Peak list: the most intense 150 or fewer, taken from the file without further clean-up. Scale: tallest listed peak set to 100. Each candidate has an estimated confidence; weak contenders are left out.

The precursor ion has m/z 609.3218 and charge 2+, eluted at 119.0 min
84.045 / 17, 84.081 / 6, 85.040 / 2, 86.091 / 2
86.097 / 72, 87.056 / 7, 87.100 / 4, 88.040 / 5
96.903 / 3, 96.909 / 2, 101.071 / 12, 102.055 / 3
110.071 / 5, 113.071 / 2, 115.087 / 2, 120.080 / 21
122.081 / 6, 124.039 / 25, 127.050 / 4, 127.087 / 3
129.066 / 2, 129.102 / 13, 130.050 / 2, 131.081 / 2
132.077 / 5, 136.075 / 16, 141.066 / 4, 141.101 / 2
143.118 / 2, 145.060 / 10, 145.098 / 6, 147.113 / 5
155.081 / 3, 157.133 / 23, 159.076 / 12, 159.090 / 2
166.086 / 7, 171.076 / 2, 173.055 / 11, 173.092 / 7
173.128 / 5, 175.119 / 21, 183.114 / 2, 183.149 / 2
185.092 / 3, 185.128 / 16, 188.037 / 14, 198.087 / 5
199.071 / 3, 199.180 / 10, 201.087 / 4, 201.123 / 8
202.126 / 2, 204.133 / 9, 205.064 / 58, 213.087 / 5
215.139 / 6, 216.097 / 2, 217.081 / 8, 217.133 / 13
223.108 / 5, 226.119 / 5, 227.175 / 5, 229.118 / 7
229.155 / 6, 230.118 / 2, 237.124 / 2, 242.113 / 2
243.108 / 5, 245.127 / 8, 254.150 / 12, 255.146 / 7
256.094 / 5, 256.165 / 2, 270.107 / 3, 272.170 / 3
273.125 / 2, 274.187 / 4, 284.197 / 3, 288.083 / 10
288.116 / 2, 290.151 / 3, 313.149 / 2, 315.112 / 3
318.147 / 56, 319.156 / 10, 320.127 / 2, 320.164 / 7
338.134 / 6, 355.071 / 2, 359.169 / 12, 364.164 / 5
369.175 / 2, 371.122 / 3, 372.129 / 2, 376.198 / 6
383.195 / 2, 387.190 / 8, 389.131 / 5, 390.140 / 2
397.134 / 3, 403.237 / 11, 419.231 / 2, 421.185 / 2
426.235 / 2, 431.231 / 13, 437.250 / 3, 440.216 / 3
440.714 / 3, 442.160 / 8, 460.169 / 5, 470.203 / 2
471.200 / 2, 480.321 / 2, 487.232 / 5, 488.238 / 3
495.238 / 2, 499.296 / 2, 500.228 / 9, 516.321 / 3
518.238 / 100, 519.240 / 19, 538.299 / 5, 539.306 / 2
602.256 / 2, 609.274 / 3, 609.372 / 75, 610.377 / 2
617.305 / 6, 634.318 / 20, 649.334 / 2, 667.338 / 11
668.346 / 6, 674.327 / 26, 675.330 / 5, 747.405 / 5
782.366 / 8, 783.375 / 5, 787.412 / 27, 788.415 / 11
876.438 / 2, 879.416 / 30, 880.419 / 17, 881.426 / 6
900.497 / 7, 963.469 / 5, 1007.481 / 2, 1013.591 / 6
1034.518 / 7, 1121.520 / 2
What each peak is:
ion	m/z
y1	147.11
y2	204.13
y3	364.16
y4	421.19
y5	518.24
y6	617.31
y7	674.33
y8	787.41
y9	900.50
b2	205.06
b3	318.15
b4	431.23
y1-H2O	129.10
b2-CH4SO	141.07
b3-CH4SO	254.15
a3	290.15
a4	403.24
int. ILG	284.20
int. PGC[+57.0215]	315.11
int. PGC[+57.0215]G	372.13
immonium K-NH3	84.08
immonium L/I	86.10
immonium L/I+i	87.10
y5+i	519.24
y7+i	675.33
y8+i	788.42
Match: GM[+15.9949]LILGVPGC[+57.0215]GK, probability 99%
Mods: oxidation on M2 and carbamidomethylation on C10
Elemental formula: C52H92N14O15S2
Theoretical neutral mass: 1216.6308 Da
Precursor mass error: -1.4 ppm
Intensity explained: 38%
Bond coverage: 10 of 11
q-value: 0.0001

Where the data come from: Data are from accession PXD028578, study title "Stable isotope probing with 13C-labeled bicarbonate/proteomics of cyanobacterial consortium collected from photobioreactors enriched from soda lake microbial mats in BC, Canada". Recorded for this sample: organism: cyanobacterial consortium (Candidatus Phormidium alkaliphilum with heterotrophic bacteria); material: cell pellet; treatment: 13C-bicarbonate (2% 13C); setting: stirred photobioreactor, 16:8 h light:dark. Proteins were cut into peptides with trypsin. Measured on Q Exactive (HCD).